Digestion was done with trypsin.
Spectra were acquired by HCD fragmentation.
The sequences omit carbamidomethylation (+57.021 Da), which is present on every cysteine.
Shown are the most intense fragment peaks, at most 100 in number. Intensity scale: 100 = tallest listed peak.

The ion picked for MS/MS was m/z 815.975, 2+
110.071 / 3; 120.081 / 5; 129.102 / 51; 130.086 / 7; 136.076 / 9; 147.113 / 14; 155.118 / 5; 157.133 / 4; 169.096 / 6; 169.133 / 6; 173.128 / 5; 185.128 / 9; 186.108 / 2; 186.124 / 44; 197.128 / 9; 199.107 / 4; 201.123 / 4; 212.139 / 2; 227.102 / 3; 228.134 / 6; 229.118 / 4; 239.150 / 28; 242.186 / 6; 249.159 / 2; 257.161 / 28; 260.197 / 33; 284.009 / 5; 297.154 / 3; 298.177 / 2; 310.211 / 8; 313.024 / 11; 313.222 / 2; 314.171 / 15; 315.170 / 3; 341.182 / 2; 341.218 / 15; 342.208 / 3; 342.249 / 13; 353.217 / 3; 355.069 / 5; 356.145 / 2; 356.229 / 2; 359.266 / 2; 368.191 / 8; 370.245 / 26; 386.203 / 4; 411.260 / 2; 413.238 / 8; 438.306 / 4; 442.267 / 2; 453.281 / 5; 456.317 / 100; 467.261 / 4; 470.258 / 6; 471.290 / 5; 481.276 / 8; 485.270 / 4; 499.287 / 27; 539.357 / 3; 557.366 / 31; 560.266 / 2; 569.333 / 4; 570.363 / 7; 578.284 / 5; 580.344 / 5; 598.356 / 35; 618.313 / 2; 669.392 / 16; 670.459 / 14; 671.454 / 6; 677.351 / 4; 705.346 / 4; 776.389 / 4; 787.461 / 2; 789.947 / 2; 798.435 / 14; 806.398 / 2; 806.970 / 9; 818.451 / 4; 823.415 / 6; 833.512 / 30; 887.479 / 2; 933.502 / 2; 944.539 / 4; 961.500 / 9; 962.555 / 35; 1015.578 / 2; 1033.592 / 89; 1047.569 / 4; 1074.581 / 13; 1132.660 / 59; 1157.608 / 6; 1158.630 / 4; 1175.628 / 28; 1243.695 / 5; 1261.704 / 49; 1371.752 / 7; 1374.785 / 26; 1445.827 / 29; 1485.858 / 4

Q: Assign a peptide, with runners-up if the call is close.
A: GKALEVAEYLTPVLK - very strong

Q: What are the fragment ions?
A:
129.102: y1-H2O
130.086: y1-NH3
136.076: imm Y
147.113: y1
157.133: int AL-CO
169.096: b2-NH3
169.133: int PV-CO
185.128: int AL
186.124: b2
197.128: int PV
199.107: int TP
201.123: int EV-CO
229.118: int EV
239.150: b3-H2O
242.186: y2-H2O
257.161: b3
260.197: y2
298.177: int TPV
310.211: int PVL
313.222: int KAL
314.171: int ALE
342.249: a4
353.217: b4-NH3
359.266: y3
370.245: b4
411.260: int LTPV
413.238: int ALEV
438.306: y4-H2O
442.267: int KALE
456.317: y4
471.290: a5
481.276: b5-H2O
499.287: b5
539.357: y5-H2O
557.366: y5
570.363: a6
580.344: b6-H2O
598.356: b6
669.392: b7
787.461: y14^2
798.435: b8
806.970: p-H2O^2
833.512: y7
933.502: a9
944.539: y8-H2O
961.500: b9
962.555: y8
1015.578: y9-H2O
1033.592: y9
1074.581: b10
1132.660: y10
1175.628: b11
1243.695: y11-H2O
1261.704: y11
1371.752: b13
1374.785: y12
1445.827: y13

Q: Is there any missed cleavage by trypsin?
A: It contains 1, located after K2.

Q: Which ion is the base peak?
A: mz=456.317; ion=y4; description=the last 4 residues (PVLK), charge 1+